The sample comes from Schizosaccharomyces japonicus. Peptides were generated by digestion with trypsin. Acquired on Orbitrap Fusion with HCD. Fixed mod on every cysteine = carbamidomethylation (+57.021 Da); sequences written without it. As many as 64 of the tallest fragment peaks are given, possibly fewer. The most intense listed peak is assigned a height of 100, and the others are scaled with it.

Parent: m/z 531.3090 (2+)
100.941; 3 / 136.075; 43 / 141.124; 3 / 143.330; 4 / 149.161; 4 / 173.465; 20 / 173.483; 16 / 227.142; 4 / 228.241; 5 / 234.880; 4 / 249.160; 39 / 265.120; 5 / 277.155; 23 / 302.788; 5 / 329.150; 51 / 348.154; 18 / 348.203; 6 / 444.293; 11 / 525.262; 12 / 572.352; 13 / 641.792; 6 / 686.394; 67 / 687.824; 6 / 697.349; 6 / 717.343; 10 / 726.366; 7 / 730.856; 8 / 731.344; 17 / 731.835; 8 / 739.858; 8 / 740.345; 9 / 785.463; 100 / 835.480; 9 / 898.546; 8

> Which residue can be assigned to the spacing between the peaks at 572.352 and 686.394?
For a gap of 114.042, the match is asparagine (N), with residue mass 114.043.

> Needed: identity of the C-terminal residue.
Arginine [R].

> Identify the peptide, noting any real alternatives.
YLVNQGVIR
Match probability: 99%

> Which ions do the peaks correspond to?
785.463: y7 | 686.394: y6 | 136.075: imm Y | 249.160: a2 | 277.155: b2 | 572.352: y5 | 444.293: y4 | 898.546: y8

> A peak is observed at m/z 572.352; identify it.
The identity of the m/z 572.352 peak is y5: the last 5 residues (QGVIR), charge 1+.